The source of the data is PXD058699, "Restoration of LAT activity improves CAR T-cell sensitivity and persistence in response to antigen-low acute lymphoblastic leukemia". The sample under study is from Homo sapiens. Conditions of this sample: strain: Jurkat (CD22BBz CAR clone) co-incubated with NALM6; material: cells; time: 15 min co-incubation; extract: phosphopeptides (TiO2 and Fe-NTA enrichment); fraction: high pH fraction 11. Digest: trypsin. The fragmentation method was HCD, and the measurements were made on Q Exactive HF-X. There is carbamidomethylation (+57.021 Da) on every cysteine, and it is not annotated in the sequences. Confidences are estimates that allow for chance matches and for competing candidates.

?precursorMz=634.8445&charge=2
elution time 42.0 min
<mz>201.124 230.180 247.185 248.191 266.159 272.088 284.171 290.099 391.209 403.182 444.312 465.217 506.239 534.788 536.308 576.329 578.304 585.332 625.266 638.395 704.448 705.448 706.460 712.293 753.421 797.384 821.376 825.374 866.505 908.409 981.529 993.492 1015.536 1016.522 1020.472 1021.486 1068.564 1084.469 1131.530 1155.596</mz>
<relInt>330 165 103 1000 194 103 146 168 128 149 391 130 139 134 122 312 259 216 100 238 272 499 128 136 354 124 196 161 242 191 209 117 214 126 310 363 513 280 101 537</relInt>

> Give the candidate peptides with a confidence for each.
ISSDLDGHPVPK(+4)
Certainty: 0.99

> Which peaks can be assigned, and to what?
m/z 201.124: b2
m/z 230.180: y2-H2O
m/z 248.191: y2
m/z 272.088: int SSD-H2O
m/z 290.099: int SSD
m/z 391.209: int GHPV
m/z 403.182: b4
m/z 444.312: y4
m/z 534.788: y10++
m/z 578.304: y11++
m/z 638.395: y6
m/z 753.421: y7
m/z 797.384: a8
m/z 825.374: b8
m/z 866.505: y8
m/z 981.529: y9
m/z 1068.564: y10
m/z 1155.596: y11

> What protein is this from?
Transketolase (TKT, P29401), residues 103 to 114.

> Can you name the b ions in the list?
b2, b4 and b8.